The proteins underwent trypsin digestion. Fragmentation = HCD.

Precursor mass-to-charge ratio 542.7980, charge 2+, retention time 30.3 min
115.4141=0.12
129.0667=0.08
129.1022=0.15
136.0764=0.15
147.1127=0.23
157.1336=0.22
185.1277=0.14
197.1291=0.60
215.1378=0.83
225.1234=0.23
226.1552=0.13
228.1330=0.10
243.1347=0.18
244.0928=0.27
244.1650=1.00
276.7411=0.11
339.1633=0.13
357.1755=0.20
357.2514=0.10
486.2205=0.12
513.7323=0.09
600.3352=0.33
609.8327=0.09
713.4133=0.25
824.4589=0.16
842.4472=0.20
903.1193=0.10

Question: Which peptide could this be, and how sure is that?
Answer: {"ELEINELPK": "99%"}

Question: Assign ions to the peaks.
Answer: 147.1127: y1 | 244.1650: y2 | 357.2514: y3 | 600.3352: y5 | 713.4133: y6 | 842.4472: y7 | 243.1347: b2 | 129.1022: y1-H2O | 226.1552: y2-H2O | 824.4589: y7-H2O | 225.1234: b2-H2O | 215.1378: a2 | 228.1330: internal IN | 244.0928: internal NE | 339.1633: internal EIN-H2O | 357.1755: internal EIN | 486.2205: internal EINE

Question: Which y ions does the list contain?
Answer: y1, y2, y3, y5, y6 and y7.